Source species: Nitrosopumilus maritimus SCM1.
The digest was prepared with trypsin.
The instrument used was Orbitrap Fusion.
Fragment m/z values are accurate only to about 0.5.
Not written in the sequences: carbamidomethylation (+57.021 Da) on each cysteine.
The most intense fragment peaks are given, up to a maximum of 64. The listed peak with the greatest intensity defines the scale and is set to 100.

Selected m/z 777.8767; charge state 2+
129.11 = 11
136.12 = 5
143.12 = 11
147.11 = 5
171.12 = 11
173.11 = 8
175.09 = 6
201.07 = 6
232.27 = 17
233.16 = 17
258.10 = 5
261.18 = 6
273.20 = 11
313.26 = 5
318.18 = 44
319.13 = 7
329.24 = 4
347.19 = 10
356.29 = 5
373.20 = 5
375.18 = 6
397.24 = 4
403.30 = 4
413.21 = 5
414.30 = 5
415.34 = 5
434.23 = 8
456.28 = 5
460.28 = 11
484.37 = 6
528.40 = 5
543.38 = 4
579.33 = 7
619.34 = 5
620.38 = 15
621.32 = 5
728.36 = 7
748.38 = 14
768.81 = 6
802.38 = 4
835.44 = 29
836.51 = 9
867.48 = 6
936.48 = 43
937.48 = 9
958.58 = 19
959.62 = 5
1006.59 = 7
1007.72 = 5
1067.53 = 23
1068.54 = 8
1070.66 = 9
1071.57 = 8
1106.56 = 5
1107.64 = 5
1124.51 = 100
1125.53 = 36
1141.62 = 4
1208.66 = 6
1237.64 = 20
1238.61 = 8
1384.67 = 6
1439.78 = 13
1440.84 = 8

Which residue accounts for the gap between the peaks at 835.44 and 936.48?
The spacing of 101.04 matches threonine (T), whose residue mass is 101.05.

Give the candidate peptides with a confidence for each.
GIFLGMTSQCIDGR (confidence 99%)

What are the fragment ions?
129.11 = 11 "?"
136.12 = 5 "?"
143.12 = 11 "a2"
147.11 = 5 "?"
171.12 = 11 "b2"
173.11 = 8 "?"
175.09 = 6 "y1"
201.07 = 6 "?"
232.27 = 17 "y2"
233.16 = 17 "?"
258.10 = 5 "?"
261.18 = 6 "?"
273.20 = 11 "?"
313.26 = 5 "?"
318.18 = 44 "b3"
319.13 = 7 "?"
329.24 = 4 "y3-H2O"
347.19 = 10 "y3"
356.29 = 5 "?"
373.20 = 5 "?"
375.18 = 6 "?"
397.24 = 4 "?"
403.30 = 4 "a4"
413.21 = 5 "b4-H2O"
414.30 = 5 "?"
415.34 = 5 "?"
434.23 = 8 "?"
456.28 = 5 "?"
460.28 = 11 "y4"
484.37 = 6 "?"
528.40 = 5 "?"
543.38 = 4 "?"
579.33 = 7 "?"
619.34 = 5 "b6"
620.38 = 15 "y5"
621.32 = 5 "y5 iso1"
728.36 = 7 "?"
748.38 = 14 "y6"
768.81 = 6 "?"
802.38 = 4 "?"
835.44 = 29 "y7"
836.51 = 9 "y7 iso1"
867.48 = 6 "?"
936.48 = 43 "y8"
937.48 = 9 "y8 iso1"
958.58 = 19 "?"
959.62 = 5 "?"
1006.59 = 7 "?"
1007.72 = 5 "?"
1067.53 = 23 "y9"
1068.54 = 8 "y9 iso1"
1070.66 = 9 "?"
1071.57 = 8 "?"
1106.56 = 5 "y10-H2O"
1107.64 = 5 "?"
1124.51 = 100 "y10"
1125.53 = 36 "y10 iso1"
1141.62 = 4 "?"
1208.66 = 6 "b11"
1237.64 = 20 "y11"
1238.61 = 8 "y11 iso1"
1384.67 = 6 "y12"
1439.78 = 13 "?"
1440.84 = 8 "?"

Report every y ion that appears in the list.
y1, y2, y3, y4, y5, y6, y7, y8, y9, y10, y11 and y12.